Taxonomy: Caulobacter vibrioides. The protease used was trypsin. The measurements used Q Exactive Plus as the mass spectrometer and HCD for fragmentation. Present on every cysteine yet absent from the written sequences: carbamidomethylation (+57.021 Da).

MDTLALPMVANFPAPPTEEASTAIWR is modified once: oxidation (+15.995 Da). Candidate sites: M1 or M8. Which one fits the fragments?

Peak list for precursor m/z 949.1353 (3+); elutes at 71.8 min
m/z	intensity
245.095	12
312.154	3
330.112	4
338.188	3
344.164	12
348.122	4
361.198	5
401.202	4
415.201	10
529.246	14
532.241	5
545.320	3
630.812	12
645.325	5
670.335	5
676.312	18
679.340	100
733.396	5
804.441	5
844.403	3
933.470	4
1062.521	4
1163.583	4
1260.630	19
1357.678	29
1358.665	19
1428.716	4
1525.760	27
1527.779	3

MDTLALPM[Oxidation]VANFPAPPTEEASTAIWR, with M8 as the site. Checked against b3 at 348.122, b5 at 532.241 and b6 at 645.325: M8 fits, no fit for M1.

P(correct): 0.90
Next best: MDTLALP[Oxidation]MVANFPAPPTEEASTAIWR - 0.05
Matched peaks, assuming the first: 361.198 [y2]; 545.320 [y4]; 733.396 [y6]; 804.441 [y7]; 933.470 [y8]; 1062.521 [y9]; 1163.583 [y10]; 1260.630 [y11]; 630.812 [y11++]; 1357.678 [y12]; 679.340 [y12++]; 1428.716 [y13]; 1525.760 [y14]; 348.122 [b3]; 532.241 [b5]; 645.325 [b6]; 670.335 [y12-H2O++]; 330.112 [b3-H2O]; 245.095 [internal PM[Oxidation]]; 344.164 [internal PM[Oxidation]V]; 401.202 [internal DTLA]; 415.201 [internal PM[Oxidation]VA]; 529.246 [internal PM[Oxidation]VAN]; 676.312 [internal PM[Oxidation]VANF]